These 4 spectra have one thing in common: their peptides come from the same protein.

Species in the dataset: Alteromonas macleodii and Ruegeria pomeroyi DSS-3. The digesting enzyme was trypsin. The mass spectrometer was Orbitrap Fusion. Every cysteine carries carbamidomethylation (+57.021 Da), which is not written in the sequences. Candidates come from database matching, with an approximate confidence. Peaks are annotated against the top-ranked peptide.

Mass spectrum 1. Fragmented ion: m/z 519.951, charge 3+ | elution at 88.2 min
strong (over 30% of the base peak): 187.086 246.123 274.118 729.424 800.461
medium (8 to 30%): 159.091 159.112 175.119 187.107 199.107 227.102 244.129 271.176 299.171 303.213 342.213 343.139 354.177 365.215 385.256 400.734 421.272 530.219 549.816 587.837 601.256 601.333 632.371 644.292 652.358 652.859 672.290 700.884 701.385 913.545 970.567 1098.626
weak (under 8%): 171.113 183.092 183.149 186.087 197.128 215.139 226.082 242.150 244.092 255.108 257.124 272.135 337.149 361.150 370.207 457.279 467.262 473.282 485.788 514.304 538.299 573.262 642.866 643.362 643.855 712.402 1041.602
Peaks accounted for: imm W (159.091); internal SV-CO (159.112); internal GL (171.113); y1 (175.119); internal GAG (186.087); internal SV (187.107); internal AGL (242.150); internal SVG (244.129); a2 (246.123); b2 (274.118); internal GAGL (299.171); y2 (303.213); b3-H2O (343.139); b3 (361.150); y6++ (365.215); y7++ (400.734); y8++ (457.279); y9++ (485.788); y11++ (549.816); y5 (632.371); y13++ (642.866); y13++ M+1 (643.362); y6-NH3 (712.402); y6 (729.424); y7 (800.461); y8 (913.545); y9 (970.567); y10 (1041.602); y11 (1098.626)
Shortlist:
1. SWSVGAGLAPLSEKR [99%]
Looks chimeric with: DREEAAPEFADRLVAINR (4+), giving b2 (272.135); y4 (473.282); b4 (530.219); b5 (601.256); b6 (672.290)

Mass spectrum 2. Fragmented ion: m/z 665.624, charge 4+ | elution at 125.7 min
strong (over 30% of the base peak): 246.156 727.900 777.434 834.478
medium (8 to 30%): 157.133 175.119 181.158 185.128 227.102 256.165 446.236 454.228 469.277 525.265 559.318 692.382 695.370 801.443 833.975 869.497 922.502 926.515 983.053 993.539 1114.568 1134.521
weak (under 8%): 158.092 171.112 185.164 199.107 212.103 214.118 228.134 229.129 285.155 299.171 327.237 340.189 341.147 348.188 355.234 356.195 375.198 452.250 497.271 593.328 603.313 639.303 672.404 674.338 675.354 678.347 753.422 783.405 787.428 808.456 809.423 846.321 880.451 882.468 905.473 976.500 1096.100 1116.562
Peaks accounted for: a2 (157.133); y1-NH3 (158.092); internal AV (171.112); y1 (175.119); b2 (185.128); internal PT (199.107); internal NP (212.103); internal VN (214.118); internal PE (227.102); internal LN (228.134); y2-NH3 (229.129); y2 (246.156); b3 (256.165); internal AVN (285.155); internal LNA (299.171); a4 (327.237); internal PEL (340.189); internal NPE (341.147); b4 (355.234); internal AAVN (356.195); y3 (375.198); y4 (446.236); b5-NH3 (452.250); internal NPEL (454.228); b5 (469.277); internal PELNA (525.265); y5 (559.318); y6 (672.404); b7-NH3 (678.347); y12++ (692.382); b7 (695.370); y13++ (727.900); y14++ (777.434); y7 (801.443); b8 (808.456); y15++ (833.975); y15++ M+1 (834.478); y16++ (869.497); b9-NH3 (905.473); b9 (922.502); y17++ (926.515); b10-NH3 (976.500); y18++ (983.053); b10 (993.539); y20++ (1096.100); y10 (1114.568)
Shortlist:
1. IAAVNPELNAIVALRPTDELLAEAR [99%]

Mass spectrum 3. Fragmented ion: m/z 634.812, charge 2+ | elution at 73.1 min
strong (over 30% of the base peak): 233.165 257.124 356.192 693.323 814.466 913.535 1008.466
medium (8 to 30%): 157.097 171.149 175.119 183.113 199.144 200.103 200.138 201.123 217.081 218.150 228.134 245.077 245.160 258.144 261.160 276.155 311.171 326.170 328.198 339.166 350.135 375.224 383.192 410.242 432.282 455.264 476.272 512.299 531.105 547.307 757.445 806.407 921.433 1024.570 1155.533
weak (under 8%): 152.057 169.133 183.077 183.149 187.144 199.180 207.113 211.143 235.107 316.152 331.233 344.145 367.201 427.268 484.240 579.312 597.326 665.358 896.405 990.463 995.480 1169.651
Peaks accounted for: a2 (233.165); y2-H2O (258.144); b2 (261.160); y2 (276.155); internal SDL (316.152); internal FSD (350.135); y3 (375.224); y4 (476.272); y6 (693.323); y7 (806.407); y8 (921.433); y9-H2O (990.463); y9 (1008.466); y10 (1155.533)
Shortlist:
1. IFSDLGCTVEK [99%]
Looks chimeric with: VGAQVGPLDTIAK (2+), giving b2 (157.097); y2 (218.150); b3 (228.134); y3 (331.233); b4 (356.192); y4 (432.282); b5 (455.264); y5 (547.307); y7 (757.445); y8 (814.466); y9 (913.535); y12 (1169.651)

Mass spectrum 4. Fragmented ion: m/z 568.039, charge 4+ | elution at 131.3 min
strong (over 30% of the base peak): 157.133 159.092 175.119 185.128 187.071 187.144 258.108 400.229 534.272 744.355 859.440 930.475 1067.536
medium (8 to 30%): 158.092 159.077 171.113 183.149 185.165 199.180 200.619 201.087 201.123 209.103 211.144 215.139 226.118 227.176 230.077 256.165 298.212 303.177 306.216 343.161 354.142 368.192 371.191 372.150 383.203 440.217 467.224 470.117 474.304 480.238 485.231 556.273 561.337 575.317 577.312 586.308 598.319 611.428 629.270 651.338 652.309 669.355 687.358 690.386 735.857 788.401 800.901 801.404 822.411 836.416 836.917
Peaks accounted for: internal AL-CO (157.133); y1-NH3 (158.092); internal DA-CO (159.077); imm W (159.092); internal LG (171.113); y1 (175.119); internal AL (185.128); internal DA (187.071); internal LL-CO (199.180); y3++ (200.619); internal EA (201.087); internal HA (209.103); internal PQ (226.118); internal LL (227.176); b3 (230.077); internal AAL (256.165); internal DAA (258.108); internal ALL (298.212); y2 (303.177); b5-H2O (354.142); internal DAAL (371.191); b5 (372.150); y3-NH3 (383.203); y3 (400.229); b6-H2O (467.224); b6 (485.231); y9++ (534.272); y4 (586.308); b7 (598.319); b8-H2O (651.338); b8 (669.355); y5 (687.358); y13++ (744.355); y6 (788.401); y14++ (800.901); y14++ M+1 (801.404); y15++ (836.416); y15++ M+1 (836.917); y7 (859.440); y8 (930.475); y9 (1067.536)
Shortlist:
1. GGDAALLALGEAYHAATTWPQR [99%]

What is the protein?
Amidase family protein (SPO2583, Q5LQB0, Ruegeria pomeroyi).

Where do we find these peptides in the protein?
IAAVNPELNAIVALRPTDELLAEAR (33-57), IFSDLGCTVEK (285-295), SWSVGAGLAPLSEKR (314-328), GGDAALLALGEAYHAATTWPQR (442-463).

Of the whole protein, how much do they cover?
The peptides include 73 of the 467 residues of the protein (16%).